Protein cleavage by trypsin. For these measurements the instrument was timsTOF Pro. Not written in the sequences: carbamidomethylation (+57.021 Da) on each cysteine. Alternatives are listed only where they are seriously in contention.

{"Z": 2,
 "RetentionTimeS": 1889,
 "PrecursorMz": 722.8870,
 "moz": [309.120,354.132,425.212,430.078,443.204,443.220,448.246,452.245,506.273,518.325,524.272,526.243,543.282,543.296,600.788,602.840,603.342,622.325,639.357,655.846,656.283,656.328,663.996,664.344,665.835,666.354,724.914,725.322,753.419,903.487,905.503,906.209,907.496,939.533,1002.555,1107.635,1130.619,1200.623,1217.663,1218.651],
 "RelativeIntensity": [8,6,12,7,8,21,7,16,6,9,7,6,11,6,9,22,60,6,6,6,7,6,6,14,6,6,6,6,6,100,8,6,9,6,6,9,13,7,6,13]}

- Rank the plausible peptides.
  {"VQSQVPLATCLTK": 0.99}

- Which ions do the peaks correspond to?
  425.212 [b4-H2O] | 443.220 [b4] | 452.245 [y8 2+] | 524.272 [b5-H2O] | 622.325 [y5] | 639.357 [b6] | 664.344 [y12-H2O 2+] | 903.487 [y8] | 907.496 [b9-NH3] | 1002.555 [y9] | 1130.619 [y10] | 1200.623 [y11-NH3] | 1217.663 [y11]

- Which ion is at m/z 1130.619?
  The annotation at m/z 1130.619 is y10, which stands for the last 10 residues (QVPLATCLTK), charge 1+.

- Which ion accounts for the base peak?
  m/z 903.487 is assigned as y8, that is, the last 8 residues (PLATCLTK), charge 1+.

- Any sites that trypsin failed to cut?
  No missed sites.

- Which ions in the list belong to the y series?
  y5, y8, y9, y10 and y11.